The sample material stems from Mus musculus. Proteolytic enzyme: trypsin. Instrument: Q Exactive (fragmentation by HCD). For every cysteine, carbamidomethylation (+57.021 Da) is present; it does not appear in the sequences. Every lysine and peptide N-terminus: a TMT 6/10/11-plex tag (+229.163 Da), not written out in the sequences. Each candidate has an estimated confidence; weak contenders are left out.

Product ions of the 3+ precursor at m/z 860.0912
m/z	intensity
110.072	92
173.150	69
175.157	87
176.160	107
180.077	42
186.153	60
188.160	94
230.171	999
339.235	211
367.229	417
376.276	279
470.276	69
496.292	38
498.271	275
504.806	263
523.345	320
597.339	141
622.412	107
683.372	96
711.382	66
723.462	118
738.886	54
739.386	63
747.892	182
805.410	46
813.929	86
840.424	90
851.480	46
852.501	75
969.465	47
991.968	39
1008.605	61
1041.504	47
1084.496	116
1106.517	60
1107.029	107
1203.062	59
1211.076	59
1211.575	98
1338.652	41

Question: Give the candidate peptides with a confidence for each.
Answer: HMVNEEDENQDRETVFK
Confidence: very strong

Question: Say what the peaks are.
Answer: Imm-H (110.072), tag ion (230.171), a1 (339.235), b1 (367.229), y1 (376.276), a2 (470.276), y6-NH3++ (496.292), b2 (498.271), y6++ (504.806), y2 (523.345), b3 (597.339), y3 (622.412), y9++ (683.372), b4 (711.382), y4 (723.462), y10-H2O++ (738.886), y10-H2O++ 13C (739.386), y10++ (747.892), y11++ (805.410), b5 (840.424), y5 (852.501), b6 (969.465), y6 (1008.605), b7 (1084.496), y16++ (1106.517), y16++ 13C (1107.029)

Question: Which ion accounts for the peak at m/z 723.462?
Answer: The ion y4 gives the peak at m/z 723.462; it corresponds to the last 4 residues (TVFK), charge 1+.

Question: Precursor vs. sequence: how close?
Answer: Referenced to the computed m/z of 860.0918, the error is -0.7 ppm.

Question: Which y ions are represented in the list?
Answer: y1, y2, y3, y4, y5, y6, y9, y10, y11 and y16.